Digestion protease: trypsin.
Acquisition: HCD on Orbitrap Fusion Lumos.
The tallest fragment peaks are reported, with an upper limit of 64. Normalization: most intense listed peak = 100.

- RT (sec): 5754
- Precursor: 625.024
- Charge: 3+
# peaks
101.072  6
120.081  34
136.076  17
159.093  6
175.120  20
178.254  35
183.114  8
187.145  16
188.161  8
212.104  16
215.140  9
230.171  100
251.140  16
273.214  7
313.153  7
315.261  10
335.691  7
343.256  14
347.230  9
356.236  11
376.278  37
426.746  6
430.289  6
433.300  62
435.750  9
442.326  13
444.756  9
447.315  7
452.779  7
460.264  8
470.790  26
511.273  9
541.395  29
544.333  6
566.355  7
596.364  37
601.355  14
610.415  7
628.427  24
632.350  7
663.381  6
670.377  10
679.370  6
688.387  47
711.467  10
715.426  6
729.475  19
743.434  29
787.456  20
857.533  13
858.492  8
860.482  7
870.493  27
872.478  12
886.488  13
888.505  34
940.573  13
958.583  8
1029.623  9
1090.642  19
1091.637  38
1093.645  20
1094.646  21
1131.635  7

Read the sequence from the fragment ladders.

Taking the precursor at m/z 625.024 with its charge of 3+, we get a neutral mass of 1872.050 Da.

y ladder (C-terminus first), start = water + proton (19.018):
y1 376.278: +357.260 = K(+229.16)
y2 433.300: +57.022 = G
y3 596.364: +163.064 = Y
y4 743.434: +147.070 = F
y5 872.478: +129.044 = E
Step from the final y ion to the whole peptide (MH+): 1000.58 = a gap (residues unknown)

Reading from the N-terminal end, the b series starts at a proton (1.007):
b1 343.256: +342.249 = L/I with the terminal +229.16
b2 430.289: +87.033 = S
b3 544.333: +114.044 = N
b4 601.355: +57.022 = G
b5 688.387: +87.032 = S
b6 787.456: +99.069 = V
b7 888.505: +101.049 = T

Between the cleavages of b 888.505 and y 872.478, by the precursor mass: 113.08 = L/I

Result: (+229.16)-ISNGSVTIEFYGK(+229.16), 1872.040 Da (calculated). The masses do not tell L from I, so that choice is not read from the ladders.

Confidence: 0.99
Assignments: {"imm F": 120.081, "imm Y": 136.076, "whole tag": 230.171, "a1": 315.261, "b1": 343.256, "y1": 376.278, "b2": 430.289, "y2": 433.300, "b3": 544.333, "y3": 596.364, "b4": 601.355, "b5-H2O": 670.377, "b5": 688.387, "y4": 743.434, "b6": 787.456, "b7-H2O": 870.493, "y5": 872.478, "b7": 888.505}